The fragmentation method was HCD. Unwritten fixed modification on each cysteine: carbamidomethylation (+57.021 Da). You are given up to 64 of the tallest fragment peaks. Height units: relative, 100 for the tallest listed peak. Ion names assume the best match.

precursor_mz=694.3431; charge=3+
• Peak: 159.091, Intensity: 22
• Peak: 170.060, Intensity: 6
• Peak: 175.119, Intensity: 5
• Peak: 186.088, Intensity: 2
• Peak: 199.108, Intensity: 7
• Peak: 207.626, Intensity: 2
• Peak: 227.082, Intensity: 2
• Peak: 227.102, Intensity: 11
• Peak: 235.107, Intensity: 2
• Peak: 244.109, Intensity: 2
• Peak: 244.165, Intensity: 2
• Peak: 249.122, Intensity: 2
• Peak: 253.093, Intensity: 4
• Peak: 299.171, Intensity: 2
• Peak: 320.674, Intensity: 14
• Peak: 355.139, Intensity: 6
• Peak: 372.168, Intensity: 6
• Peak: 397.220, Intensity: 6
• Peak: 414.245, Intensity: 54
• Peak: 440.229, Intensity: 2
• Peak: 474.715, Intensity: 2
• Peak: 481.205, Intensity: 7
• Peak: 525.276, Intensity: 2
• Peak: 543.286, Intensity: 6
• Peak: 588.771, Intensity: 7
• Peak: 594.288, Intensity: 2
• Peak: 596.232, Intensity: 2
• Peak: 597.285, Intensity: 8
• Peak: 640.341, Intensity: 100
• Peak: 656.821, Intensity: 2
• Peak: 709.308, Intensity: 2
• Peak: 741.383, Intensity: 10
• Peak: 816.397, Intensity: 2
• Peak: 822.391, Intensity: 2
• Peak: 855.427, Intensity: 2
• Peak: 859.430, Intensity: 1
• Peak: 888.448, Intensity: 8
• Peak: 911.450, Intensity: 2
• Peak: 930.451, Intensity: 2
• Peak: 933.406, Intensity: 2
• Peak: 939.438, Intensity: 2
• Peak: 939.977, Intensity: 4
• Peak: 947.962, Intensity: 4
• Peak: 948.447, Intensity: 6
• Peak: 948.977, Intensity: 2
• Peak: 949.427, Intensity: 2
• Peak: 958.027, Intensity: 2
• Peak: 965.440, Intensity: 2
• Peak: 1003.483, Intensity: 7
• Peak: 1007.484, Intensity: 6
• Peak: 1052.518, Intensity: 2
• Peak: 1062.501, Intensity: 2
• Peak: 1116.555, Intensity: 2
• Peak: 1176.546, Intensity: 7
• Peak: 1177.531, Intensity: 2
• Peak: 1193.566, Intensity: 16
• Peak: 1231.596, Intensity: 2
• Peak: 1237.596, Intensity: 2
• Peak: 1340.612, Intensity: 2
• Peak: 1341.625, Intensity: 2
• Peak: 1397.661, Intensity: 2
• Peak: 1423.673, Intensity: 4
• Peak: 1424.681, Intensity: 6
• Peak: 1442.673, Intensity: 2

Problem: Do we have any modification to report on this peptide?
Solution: No.

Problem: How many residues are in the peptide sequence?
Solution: 18 residues in total.

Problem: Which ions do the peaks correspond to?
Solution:
y1 175.119
y4 414.245
y4++ 207.626
y5 543.286
y6 640.341
y6++ 320.674
y7 741.383
y8 888.448
y9 1003.483
y10 1116.555
y11 1231.596
y15++ 855.427
y17++ 947.962
b2 244.109
b3 372.168
b8 965.440
b10 1193.566
b10++ 597.285
b11 1340.612
y4-NH3 397.220
y5-H2O 525.276
y17-NH3++ 939.438
b3-NH3 355.139
b8-NH3++ 474.715
b10-NH3 1176.546
b10-NH3++ 588.771
b12-H2O 1423.673
internal GQ 186.088
internal TP 199.108
internal PE 227.102
internal FT 249.122
internal DH 253.093
internal GQL 299.171
internal LDHD 481.205
imm W 159.091
b11 isotope 1341.625
b12-H2O isotope 1424.681

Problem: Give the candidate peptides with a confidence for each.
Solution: WGQLLDHDLDFTPEPAAR, 99%

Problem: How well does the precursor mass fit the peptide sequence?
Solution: The expected m/z is 694.3411, making the error +2.9 ppm.

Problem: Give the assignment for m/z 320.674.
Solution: Ion y6++ is the peak at m/z 320.674: the last 6 residues (PEPAAR), charge 2+.

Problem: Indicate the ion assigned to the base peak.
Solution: mz=640.341; ion=y6; description=the last 6 residues (PEPAAR), charge 1+

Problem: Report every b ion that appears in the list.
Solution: b2, b3, b8, b10 and b11.